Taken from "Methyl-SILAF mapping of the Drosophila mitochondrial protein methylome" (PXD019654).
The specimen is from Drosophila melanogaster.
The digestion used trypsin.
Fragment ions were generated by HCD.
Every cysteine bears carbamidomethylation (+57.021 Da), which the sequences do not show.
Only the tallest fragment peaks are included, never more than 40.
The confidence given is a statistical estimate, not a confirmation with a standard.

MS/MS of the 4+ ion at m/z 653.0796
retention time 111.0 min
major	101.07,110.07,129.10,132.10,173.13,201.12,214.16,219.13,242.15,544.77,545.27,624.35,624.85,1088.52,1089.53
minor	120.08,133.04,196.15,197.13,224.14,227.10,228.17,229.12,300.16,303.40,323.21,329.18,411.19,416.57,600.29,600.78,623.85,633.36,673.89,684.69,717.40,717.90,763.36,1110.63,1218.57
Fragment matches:
* 132.10 = y1 +L
* 219.13 = y2 +S
* 242.15 = b2 +QI
* 201.12 = y2-H2O
* 224.14 = b2-H2O
* 323.21 = b3-H2O
* 1110.63 = b10-NH3
* 623.85 = b11-H2O^2+
* 624.35 = b11-NH3^2+
* 673.89 = b12-NH3^2+
* 717.40 = b13-NH3^2+
* 101.07 = a1
* 214.16 = a2
* 228.17 = int. VK
* 110.07 = immonium H
* 120.08 = immonium F
* 133.04 = immonium C(cam)
* 624.85 = b11-NH3^2+ isotope
* 717.90 = b13-NH3^2+ isotope
Suggested sequence: QIVKPDVSFIHVSPPDNHGYCSL (confidence 0.60) / anything else (confidence 0.40)
Measured neutral mass: 2608.289 Da